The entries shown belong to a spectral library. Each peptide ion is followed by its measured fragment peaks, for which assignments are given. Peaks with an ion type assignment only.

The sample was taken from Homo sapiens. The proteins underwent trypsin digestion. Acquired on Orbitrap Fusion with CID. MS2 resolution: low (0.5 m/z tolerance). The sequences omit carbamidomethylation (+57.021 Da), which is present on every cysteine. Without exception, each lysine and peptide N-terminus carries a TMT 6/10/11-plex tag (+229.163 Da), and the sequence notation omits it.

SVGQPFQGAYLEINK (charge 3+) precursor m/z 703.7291
376.2	319	y1
473.3	191	b3
490.3	661	y2
491.2	197	y2 isotope
551.5	212	b9 2+
601.3	184	b4
603.4	356	y3
633.0	629	y9 2+ or b10 2+
689.4	718	b11 2+
732.5	304	y4
733.4	127	y4 isotope
754.0	999	b12 2+
810.8	825	b13 2+
1101.5	141	b9
1102.5	120	b9 isotope
1264.7	127	y9
Conf.: very high